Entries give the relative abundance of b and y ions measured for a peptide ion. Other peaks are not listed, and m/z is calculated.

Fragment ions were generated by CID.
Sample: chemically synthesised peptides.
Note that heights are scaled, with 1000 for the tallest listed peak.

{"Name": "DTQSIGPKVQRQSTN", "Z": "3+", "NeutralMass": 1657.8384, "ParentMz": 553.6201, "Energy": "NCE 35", "peaks": {"217.0819": [40, "b2"], "345.1405": [30, "b3"], "414.2165": [70, "b8++"], "416.7172": [10, "y7++"], "432.1725": [70, "b4"], "449.1991": [10, "y4"], "463.7507": [30, "b9++"], "480.7647": [10, "y8++"], "527.7800": [270, "b10++"], "529.2911": [170, "y9++"], "557.8018": [1000, "y10++"], "602.2780": [60, "b6"], "605.3002": [40, "y5"], "614.3439": [200, "y11++"], "657.8599": [470, "y12++"], "669.8599": [20, "b12++"], "699.3308": [20, "b7"], "713.3759": [160, "b13++"], "721.8892": [280, "y13++"], "733.3588": [40, "y6"], "763.8997": [80, "b14++"], "832.4272": [20, "y7"]}}

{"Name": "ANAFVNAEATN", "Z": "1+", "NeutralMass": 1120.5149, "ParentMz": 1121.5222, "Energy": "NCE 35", "peaks": {"404.1928": [20, "b4"], "503.2613": [80, "b5"], "505.2253": [10, "y5"], "617.3042": [90, "b6"], "619.2682": [130, "y6"], "688.3413": [180, "b7"], "718.3366": [90, "y7"], "817.3839": [380, "b8"], "865.4050": [80, "y8"], "888.4210": [660, "b9"], "936.4421": [70, "y9"], "989.4687": [1000, "b10"], "1050.4851": [10, "y10"]}}

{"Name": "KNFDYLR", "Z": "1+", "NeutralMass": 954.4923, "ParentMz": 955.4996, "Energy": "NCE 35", "peaks": {"288.2030": [10, "y2"], "390.2136": [30, "b3"], "451.2664": [1000, "y3"], "505.2405": [110, "b4"], "566.2933": [60, "y4"], "668.3038": [80, "b5"], "713.3617": [120, "y5"], "781.3879": [240, "b6"], "827.4046": [120, "y6"]}}

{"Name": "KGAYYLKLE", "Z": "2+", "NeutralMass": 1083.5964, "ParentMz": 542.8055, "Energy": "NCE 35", "peaks": {"186.1237": [20, "b2"], "257.1608": [20, "b3"], "261.1445": [330, "y2"], "292.1474": [20, "b5++"], "389.2395": [180, "y3"], "412.7369": [40, "b7++"], "414.7287": [20, "y6++"], "420.2242": [100, "b4"], "450.2473": [60, "y7++"], "469.2789": [1000, "b8++"], "478.7580": [90, "y8++"], "502.3235": [150, "y4"], "583.2875": [120, "b5"], "665.3868": [160, "y5"], "696.3715": [530, "b6"], "824.4665": [870, "b7"], "828.4502": [100, "y6"], "899.4873": [70, "y7"], "937.5505": [90, "b8"], "956.5088": [430, "y8"]}}

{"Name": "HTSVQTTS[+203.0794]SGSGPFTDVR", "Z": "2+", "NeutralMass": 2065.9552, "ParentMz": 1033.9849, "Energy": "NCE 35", "peaks": {"326.1459": [30, "b3"], "389.2143": [110, "y3"], "425.2143": [200, "b4"], "468.2327": [50, "y9++"], "490.2620": [110, "y4"], "511.7487": [10, "y10++"], "553.2729": [170, "b5"], "566.7595": [50, "b9++"], "595.2702": [10, "b10++"], "637.3304": [110, "y5"], "638.7862": [50, "b11++"], "654.3206": [100, "b6"], "667.2969": [30, "b12++"], "707.3282": [30, "y12++"], "734.3832": [230, "y6"], "755.3682": [160, "b7"], "757.8521": [90, "y13++"], "789.3575": [50, "b14++"], "791.4046": [500, "y7"], "878.4366": [220, "y8"], "914.9316": [1000, "y16++"], "935.4581": [570, "y9"], "946.9291": [160, "b17++"], "965.4554": [180, "y17++"], "1022.4902": [390, "y10"], "1132.5117": [30, "b9"], "1189.5331": [40, "b10"], "1276.5652": [70, "b11"], "1312.6016": [250, "y11"], "1333.5867": [80, "b12"], "1413.6492": [110, "y12"], "1514.6969": [140, "y13"], "1577.7078": [20, "b14"], "1642.7555": [130, "y14"], "1678.7555": [20, "b15"], "1741.8239": [50, "y15"], "1793.7825": [340, "b16"], "1828.8560": [250, "y16"], "1892.8508": [100, "b17"], "1929.9036": [20, "y17"]}}

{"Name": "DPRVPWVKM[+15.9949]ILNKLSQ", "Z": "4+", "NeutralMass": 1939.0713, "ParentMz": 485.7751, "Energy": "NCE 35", "peaks": {"147.0764": [20, "y1"], "234.1084": [20, "y2"], "283.1583": [20, "b5++"], "351.7109": [20, "y6++"], "369.1881": [10, "b3"], "376.1979": [90, "b6++"], "397.2373": [10, "y10+++"], "408.2529": [10, "y7++"], "413.5620": [80, "b10+++"], "425.7321": [50, "b7++"], "451.2567": [270, "b11+++"], "468.2565": [150, "b4"], "475.2875": [70, "y4"], "531.9693": [40, "b13+++"], "545.8181": [50, "y9++"], "563.2973": [80, "b9++"], "565.3093": [20, "b5"], "569.6640": [90, "b14+++"], "576.6711": [20, "y14+++"], "589.3304": [620, "y5"], "595.3523": [110, "y10++"], "598.6747": [180, "b15+++"], "619.8394": [1000, "b10++"], "676.3814": [70, "b11++"], "688.3920": [60, "y11++"], "702.4145": [20, "y6"], "733.4028": [20, "b12++"], "736.9183": [30, "y12++"], "751.3886": [20, "b6"], "850.4570": [30, "b7"]}}

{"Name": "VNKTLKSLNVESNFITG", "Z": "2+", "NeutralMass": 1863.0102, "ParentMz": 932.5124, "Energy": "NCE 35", "peaks": {"342.2136": [20, "b3"], "437.2395": [20, "y4"], "443.2613": [40, "b4"], "549.3375": [10, "b10++"], "551.2824": [10, "y5"], "556.3453": [120, "b5"], "613.8588": [20, "b11++"], "638.3144": [40, "y6"], "654.8433": [20, "y12++"], "657.3748": [40, "b12++"], "684.4403": [120, "b6"], "711.3854": [10, "y13++"], "714.3963": [120, "b13++"], "761.9092": [70, "y14++"], "767.3570": [70, "y7"], "771.4723": [110, "b7"], "787.9305": [330, "b14++"], "825.9567": [150, "y15++"], "844.4725": [1000, "b15++"], "866.4254": [100, "y8"], "882.9781": [40, "y16++"], "884.5564": [210, "b8"], "894.9963": [630, "b16++"], "980.4683": [50, "y9"], "998.5993": [120, "b9"], "1093.5524": [30, "y10"], "1097.6677": [420, "b10"], "1180.5845": [70, "y11"], "1226.7103": [270, "b11"], "1308.6794": [80, "y12"], "1313.7423": [100, "b12"], "1421.7634": [30, "y13"], "1427.7853": [70, "b13"], "1522.8112": [70, "y14"], "1574.8536": [30, "b14"]}}

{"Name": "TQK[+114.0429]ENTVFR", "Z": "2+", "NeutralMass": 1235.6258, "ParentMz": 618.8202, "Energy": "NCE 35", "peaks": {"175.1190": [20, "y1"], "230.1135": [220, "b2"], "261.6554": [30, "y4++"], "322.1874": [410, "y2"], "358.1721": [10, "b5++"], "421.2558": [210, "y3"], "472.2514": [430, "b3"], "504.2671": [800, "y7++"], "522.3035": [200, "y4"], "531.7643": [30, "b8++"], "568.2964": [80, "y8++"], "601.2940": [480, "b4"], "636.3464": [430, "y5"], "715.3369": [60, "b5"], "765.3890": [810, "y6"], "816.3846": [60, "b6"], "915.4531": [170, "b7"], "1007.5269": [1000, "y7"], "1062.5215": [100, "b8"]}}

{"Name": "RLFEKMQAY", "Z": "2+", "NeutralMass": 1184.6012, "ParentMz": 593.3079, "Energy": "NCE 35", "peaks": {"182.0812": [140, "y1"], "253.1183": [90, "y2"], "270.1924": [120, "b2"], "337.7029": [80, "b5++"], "381.1768": [60, "y3"], "403.2231": [80, "b6++"], "417.2609": [340, "b3"], "458.7153": [250, "y7++"], "467.2524": [200, "b7++"], "502.7709": [670, "b8++"], "512.2173": [600, "y4"], "546.3035": [1000, "b4"], "640.3123": [150, "y5"], "674.3984": [640, "b5"], "769.3549": [50, "y6"], "805.4389": [480, "b6"], "916.4233": [60, "y7"], "933.4975": [210, "b7"], "1004.5346": [70, "b8"], "1029.5073": [40, "y8"]}}